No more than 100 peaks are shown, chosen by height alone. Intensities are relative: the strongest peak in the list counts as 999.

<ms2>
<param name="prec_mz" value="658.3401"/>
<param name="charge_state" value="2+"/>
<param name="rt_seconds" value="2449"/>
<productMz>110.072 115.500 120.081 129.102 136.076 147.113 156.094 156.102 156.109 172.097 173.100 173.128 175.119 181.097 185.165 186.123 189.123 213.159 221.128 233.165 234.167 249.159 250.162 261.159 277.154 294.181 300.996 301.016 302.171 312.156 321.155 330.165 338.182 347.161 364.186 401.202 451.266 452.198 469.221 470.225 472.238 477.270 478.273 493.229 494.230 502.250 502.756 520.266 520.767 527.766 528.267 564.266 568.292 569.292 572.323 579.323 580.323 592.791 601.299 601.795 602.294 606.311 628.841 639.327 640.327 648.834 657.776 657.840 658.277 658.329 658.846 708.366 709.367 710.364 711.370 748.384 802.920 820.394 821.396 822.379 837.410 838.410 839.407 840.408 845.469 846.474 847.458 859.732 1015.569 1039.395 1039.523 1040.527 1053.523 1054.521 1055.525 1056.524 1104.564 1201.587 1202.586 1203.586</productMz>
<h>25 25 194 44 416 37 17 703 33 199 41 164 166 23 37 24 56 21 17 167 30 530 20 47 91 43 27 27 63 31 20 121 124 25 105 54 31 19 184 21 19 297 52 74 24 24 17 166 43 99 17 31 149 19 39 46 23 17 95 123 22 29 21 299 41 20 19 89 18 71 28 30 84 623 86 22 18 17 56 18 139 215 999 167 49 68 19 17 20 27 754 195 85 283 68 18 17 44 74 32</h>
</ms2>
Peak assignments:
175.12 → y1 +R
338.18 → y2 +Y
469.22 → y3 +M
568.29 → y4 +V
639.33 → y5 +A
710.36 → y6 +A
839.41 → y7 +E
1039.52 → y8 +K[Lactyl]
520.27 → y8++
1202.59 → y9 +Y
601.80 → y9++
277.15 → b2 +LY
477.27 → b3 +K[Lactyl]
606.31 → b4 +E
748.38 → b6 +AA
847.46 → b7 +V
321.16 → y2-NH3
452.20 → y3-NH3
821.40 → y7-H2O
822.38 → y7-NH3
592.79 → y9-H2O++
249.16 → a2
302.17 → int. K[Lactyl]E-CO
312.16 → int. K[Lactyl]E-H2O
330.17 → int. K[Lactyl]E
364.19 → int. YK[Lactyl]
401.20 → int. K[Lactyl]EA
472.24 → int. K[Lactyl]EAA
493.23 → int. YK[Lactyl]E
564.27 → int. YK[Lactyl]EA
136.08 → imm(Y)
250.16 → a2 13C
470.23 → y3 13C
478.27 → b3 13C
494.23 → int. YK[Lactyl]E 13C
520.77 → y8++ 13C
569.29 → y4 13C
602.29 → y9++ 13C
640.33 → y5 13C
711.37 → y6 13C
840.41 → y7 13C
1040.53 → y8 13C
1203.59 → y9 13C
Likeliest peptide: LYK[Lactyl]EAAVMYR
ID confidence: highly likely
Error: +1.1 ppm | Share of listed intensity explained: 62%

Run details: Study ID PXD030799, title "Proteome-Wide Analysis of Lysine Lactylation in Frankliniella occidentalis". Organism: Frankliniella sp. BIOUG14947-G11. The sample: material: whole insect; extract: anti-lactyllysine immunoaffinity enrichment. Digestion of the proteins employed trypsin. Fragmentation by HCD; spectra measured on Q Exactive HF.